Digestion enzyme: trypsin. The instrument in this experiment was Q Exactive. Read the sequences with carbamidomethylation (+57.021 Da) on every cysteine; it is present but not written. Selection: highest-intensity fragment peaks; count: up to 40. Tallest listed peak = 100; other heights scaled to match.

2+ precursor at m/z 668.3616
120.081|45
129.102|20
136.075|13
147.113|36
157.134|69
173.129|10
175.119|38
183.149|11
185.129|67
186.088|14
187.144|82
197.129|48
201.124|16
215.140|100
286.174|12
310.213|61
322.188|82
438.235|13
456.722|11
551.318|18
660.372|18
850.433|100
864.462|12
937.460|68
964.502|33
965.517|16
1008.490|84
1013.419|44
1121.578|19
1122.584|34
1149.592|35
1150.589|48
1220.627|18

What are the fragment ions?
850.433 -> y8 | 215.140 -> b2 | 1008.490 -> y10 | 187.144 -> a2 | 157.134 -> internal IA-CO | 937.460 -> y9 | 185.129 -> internal IA | 310.213 -> b3-H2O | 197.129 -> b2-H2O | 120.081 -> imm(F) | 147.113 -> y1 | 129.102 -> y1-H2O | 1121.578 -> y11 | 551.318 -> y5 | 438.235 -> y4 | 286.174 -> internal TIA

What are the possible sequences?
LTIASPSDLGFSK
Chance of being right: 99%
Alternative assignments: nothing close

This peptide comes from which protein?
Large ribosomal subunit protein eL22 (RL22, B8C5H1, Thalassiosira pseudonana), residues 63 to 75.

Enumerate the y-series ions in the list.
y1, y4, y5, y8, y9, y10 and y11.

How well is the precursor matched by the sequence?
m/z calculated: 668.3614. Resulting error: +0.3 ppm.